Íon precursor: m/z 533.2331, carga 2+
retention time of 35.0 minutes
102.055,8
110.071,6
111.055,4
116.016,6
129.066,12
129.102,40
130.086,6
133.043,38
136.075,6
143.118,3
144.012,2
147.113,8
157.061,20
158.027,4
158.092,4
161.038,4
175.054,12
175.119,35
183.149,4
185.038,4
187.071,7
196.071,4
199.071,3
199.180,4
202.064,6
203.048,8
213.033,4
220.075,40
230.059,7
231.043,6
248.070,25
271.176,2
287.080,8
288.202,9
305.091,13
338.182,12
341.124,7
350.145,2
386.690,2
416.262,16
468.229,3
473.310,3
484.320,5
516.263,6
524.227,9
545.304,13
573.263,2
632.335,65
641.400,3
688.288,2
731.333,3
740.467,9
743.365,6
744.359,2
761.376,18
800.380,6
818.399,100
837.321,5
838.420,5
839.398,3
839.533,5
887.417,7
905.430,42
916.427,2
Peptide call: C[Carbamidomethyl]SGESEQLR (0.99)
Formula: C40H68N14O18S
Cleavages seen: 8 of 8
Protein: ADAMTS-like protein 4 (ADAMTSL4, Q6UY14)
Residues: 364-372
Assigned peaks: 102.055 immonium E; 133.043 a(1); 158.092 y(1)-17; 175.119 y(1); 187.071 internal GE; 220.075 a(2); 230.059 b(2)-18; 248.070 b(2); 271.176 y(2)-17; 287.080 b(3)-18; 288.202 y(2); 305.091 b(3); 416.262 y(3); 524.227 precursor-18(2+); 545.304 y(4); 632.335 y(5); 743.365 y(6)-18; 761.376 y(6); 818.399 y(7); 887.417 y(8)-18; 905.430 y(8)

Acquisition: Source organism: Homo sapiens. The sample: material: cell line; strain: PEO4. Protein digestion was performed with trypsin. MS2 fragmentation method: HCD.